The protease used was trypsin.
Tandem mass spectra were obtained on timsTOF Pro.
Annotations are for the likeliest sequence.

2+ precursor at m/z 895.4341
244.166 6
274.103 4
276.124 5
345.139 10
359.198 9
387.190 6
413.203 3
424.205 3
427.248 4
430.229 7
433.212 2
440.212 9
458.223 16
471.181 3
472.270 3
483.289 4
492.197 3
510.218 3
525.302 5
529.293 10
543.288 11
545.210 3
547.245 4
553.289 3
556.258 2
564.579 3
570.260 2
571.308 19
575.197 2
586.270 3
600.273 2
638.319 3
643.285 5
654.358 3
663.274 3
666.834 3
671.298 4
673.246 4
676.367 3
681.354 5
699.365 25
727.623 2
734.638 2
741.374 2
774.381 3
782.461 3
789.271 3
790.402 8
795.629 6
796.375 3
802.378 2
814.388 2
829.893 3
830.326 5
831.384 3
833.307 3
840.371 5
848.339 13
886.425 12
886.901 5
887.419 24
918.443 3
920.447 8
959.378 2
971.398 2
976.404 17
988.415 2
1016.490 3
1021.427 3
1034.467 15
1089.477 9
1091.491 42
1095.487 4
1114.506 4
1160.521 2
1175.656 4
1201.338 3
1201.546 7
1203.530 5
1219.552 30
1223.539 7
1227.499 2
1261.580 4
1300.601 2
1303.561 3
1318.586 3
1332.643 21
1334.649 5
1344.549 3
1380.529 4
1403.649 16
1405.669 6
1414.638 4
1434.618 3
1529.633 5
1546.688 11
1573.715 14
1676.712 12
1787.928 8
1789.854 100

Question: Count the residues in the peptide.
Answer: Residue count: 17.

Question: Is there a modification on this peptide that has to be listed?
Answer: No reportable modification.

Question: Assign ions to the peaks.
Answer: 244.166 (y2 +PK), 359.198 (y3 +D), 472.270 (y4 +I), 529.293 (y5 +G), 676.367 (y6 +F), 790.402 (y7 +N), 1034.467 (y9 +DE), 1091.491 (y10 +G), 1219.552 (y11 +Q), 1332.643 (y12 +L), 666.834 (y12 2+), 387.190 (b4), 458.223 (b5 +A), 571.308 (b6 +L), 699.365 (b7 +Q), 1114.506 (b11), 1261.580 (b12 +F), 1318.586 (b13 +G), 1546.688 (b15 +ID), 1201.546 (y11-H2O), 829.893 (y16-H2O 2+), 440.212 (b5-H2O), 553.289 (b6-H2O), 681.354 (b7-H2O), 1300.601 (b13-H2O), 1414.638 (b14-NH3), 430.229 (a5), 886.425 (precursor-H2O 2+), 1789.854 (precursor), 274.103 (internal-SGE), 345.139 (internal-SGEA)

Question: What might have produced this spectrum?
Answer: LSGEALQGDENFGIDPK
Assignment confidence: 99%
Other possibilities: n/a

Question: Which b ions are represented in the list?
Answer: b4, b5, b6, b7, b11, b12, b13 and b15.

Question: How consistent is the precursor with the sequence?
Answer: Calculation gives m/z 895.4338, hence an error of +0.4 ppm.

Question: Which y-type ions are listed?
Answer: y2, y3, y4, y5, y6, y7, y9, y10, y11 and y12.

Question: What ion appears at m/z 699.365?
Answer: The identity of the m/z 699.365 peak is b7: the first 7 residues (LSGEALQ), charge 1+.